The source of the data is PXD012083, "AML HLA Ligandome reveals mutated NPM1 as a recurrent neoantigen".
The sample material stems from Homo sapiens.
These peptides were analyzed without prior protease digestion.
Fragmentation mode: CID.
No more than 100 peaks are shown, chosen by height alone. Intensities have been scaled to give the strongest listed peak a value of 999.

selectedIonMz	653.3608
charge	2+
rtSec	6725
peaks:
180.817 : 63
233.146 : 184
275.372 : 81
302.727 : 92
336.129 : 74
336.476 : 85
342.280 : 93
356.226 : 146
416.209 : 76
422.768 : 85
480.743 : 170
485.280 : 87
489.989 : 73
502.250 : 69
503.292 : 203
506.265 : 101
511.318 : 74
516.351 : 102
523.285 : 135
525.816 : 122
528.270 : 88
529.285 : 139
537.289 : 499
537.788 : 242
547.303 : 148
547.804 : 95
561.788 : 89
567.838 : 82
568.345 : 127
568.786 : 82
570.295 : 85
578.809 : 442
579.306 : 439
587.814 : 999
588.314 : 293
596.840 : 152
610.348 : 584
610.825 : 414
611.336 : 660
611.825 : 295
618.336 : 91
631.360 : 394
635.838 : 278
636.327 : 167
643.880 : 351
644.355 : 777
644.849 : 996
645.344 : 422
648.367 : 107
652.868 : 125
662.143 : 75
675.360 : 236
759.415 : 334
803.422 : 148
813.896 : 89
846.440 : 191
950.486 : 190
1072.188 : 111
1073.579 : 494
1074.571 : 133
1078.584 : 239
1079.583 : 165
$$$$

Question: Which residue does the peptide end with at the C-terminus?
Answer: Leucine or isoleucine [L/I].

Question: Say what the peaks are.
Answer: 233.146 = y2; 356.226 = b3; 416.209 = int. SNLT; 480.743 = b9^2; 485.280 = b4-H2O; 503.292 = b4; 529.285 = y5-H2O; 537.289 = b10^2; 537.788 = b10^2 isotope; 547.303 = y5; 578.809 = b11-H2O^2; 579.306 = b11-H2O^2 isotope; 587.814 = b11^2; 588.314 = b11^2 isotope; 618.336 = y6; 631.360 = b5; 644.355 = prec-H2O^2; 644.849 = prec-NH3^2; 675.360 = y7; 759.415 = b7; 803.422 = y8; 846.440 = b8; 950.486 = y9; 1073.579 = b10; 1078.584 = y10; 1079.583 = y10 isotope

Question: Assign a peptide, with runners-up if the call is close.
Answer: NLKFQGASNLTL (confidence 0.99)